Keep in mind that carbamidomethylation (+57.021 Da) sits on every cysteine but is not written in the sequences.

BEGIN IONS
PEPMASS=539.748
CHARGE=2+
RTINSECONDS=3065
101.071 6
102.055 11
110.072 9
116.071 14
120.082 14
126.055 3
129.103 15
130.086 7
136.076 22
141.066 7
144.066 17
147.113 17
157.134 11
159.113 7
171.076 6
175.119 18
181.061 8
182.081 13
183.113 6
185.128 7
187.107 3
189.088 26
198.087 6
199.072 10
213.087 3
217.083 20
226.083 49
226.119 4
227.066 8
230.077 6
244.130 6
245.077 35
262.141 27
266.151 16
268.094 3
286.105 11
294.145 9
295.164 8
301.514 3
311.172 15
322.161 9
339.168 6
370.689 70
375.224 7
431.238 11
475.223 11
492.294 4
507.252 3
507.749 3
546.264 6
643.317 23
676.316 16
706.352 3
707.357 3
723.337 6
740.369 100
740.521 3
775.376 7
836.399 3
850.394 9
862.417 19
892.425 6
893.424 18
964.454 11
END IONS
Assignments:
147.113: y1 +K
262.141: y2 +D
375.224: y3 +L
676.316: y6 +DDA
862.417: y8 +SV
217.083: b2 +DT
129.103: y1-H2O
130.086: y1-NH3
244.130: y2-H2O
199.072: b2-H2O
286.105: b3-H2O
189.088: a2
Possible sequences:
1) DTSVDDALDK [99%]
PTMs: none | Theoretical neutral mass: 1077.4826 Da | Share of listed intensity explained: 21% | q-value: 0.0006 | Source protein: Large ribosomal subunit protein uL24m (MRPL24, A0A8V1A3Q6) | Measured neutral mass: 1077.481 Da | Stretches of unproven order: D1-T2, S3-V4, D5-A7

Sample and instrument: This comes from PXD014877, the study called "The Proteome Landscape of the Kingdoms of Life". The sample: organism: Gallus gallus; fraction: high-pH fraction 7. The proteins had been digested by trypsin. How were the spectra acquired? On Q Exactive, using HCD.